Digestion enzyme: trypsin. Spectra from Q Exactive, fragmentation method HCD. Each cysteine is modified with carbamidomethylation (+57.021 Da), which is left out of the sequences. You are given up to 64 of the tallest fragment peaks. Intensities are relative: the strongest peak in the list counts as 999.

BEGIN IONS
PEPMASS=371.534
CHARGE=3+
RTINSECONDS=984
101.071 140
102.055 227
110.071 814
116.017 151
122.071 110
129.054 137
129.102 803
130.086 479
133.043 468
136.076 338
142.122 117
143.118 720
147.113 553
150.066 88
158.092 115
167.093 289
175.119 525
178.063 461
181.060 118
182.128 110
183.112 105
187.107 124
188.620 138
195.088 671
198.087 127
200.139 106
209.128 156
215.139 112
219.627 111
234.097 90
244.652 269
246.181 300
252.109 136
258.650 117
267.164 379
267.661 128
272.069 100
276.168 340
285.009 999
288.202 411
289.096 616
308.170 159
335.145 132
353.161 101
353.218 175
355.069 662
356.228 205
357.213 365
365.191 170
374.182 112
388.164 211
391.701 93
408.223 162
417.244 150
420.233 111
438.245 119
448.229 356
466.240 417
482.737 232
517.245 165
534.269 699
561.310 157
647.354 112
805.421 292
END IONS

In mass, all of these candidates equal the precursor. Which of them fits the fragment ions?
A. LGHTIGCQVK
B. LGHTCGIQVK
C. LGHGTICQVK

C
Per candidate, the matched b and y ions number 5 for A, 4 for B and 8 for C.

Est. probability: 0.99
Annotation:
- 147.113: y1
- 246.181: y2
- 534.269: y4
- 647.354: y5
- 805.421: y7
- 308.170: b3
- 365.191: b4
- 466.240: b5
- 129.102: y1-H2O
- 130.086: y1-NH3
- 356.228: y3-H2O
- 357.213: y3-NH3
- 517.245: y4-NH3
- 448.229: b5-H2O
- 561.310: b6-H2O
- 143.118: a2
- 438.245: a5
- 252.109: int GHG
- 388.164: int CQV
- 101.071: imm. Q
- 110.071: imm. H
- 133.043: imm. C(cam)